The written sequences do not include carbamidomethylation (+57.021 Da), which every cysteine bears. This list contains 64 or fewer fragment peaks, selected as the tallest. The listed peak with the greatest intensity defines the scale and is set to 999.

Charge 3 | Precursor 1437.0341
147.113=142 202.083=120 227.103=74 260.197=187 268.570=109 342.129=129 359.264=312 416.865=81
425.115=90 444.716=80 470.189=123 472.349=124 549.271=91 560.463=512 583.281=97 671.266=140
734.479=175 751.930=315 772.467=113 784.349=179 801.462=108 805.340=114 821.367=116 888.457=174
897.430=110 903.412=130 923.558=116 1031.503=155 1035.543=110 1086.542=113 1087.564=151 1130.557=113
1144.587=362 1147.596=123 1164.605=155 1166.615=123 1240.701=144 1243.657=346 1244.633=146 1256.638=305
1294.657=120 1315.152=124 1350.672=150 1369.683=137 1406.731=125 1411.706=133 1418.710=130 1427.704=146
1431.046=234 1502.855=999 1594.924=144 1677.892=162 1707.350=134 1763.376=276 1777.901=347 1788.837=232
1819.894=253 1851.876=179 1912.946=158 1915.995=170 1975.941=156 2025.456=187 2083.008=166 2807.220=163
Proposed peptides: {"SNPEDQILYQTERYN(+0.98)EETFGYEVPIKEEGDYVLVLK": "50%", "SNPEDQILYQ(+0.98)TERYNEETFGYEVPIKEEGDYVLVLK": "35%", "SNPEDQILYQTERYNEETFGYEVPIKEEGDYVLVLK as its M+1 isotope": "5%"}
Protein: Malectin (MLEC, Q14165) | Residues: 91-126 | Organism: Homo sapiens
Marked peaks for the leading candidate: 147.113 = y1; 260.197 = y2; 359.264 = y3; 472.349 = y4; 734.479 = y6; 1164.605 = y10; 1502.855 = y13; 751.930 = y13 2+; 801.462 = y14 2+; 1763.376 = y29 2+; 1819.894 = y30 2+; 202.083 = b2; 671.266 = b6; 784.349 = b7; 897.430 = b8; 2807.220 = b23; 1975.941 = b33 2+; 2025.456 = b34 2+; 1147.596 = y10-NH3; 1431.046 = p-H2O 3+; 342.129 = int PED; 470.189 = int PEDQ

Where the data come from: The sample material stems from Homo sapiens. Experimental condition: strain: NB4; material: cells; medium: RPMI-1640; method: label-free nanoLC-MS/MS, Q Exactive, Top10 HCD. Protein cleavage by trypsin. The method of fragmentation was HCD.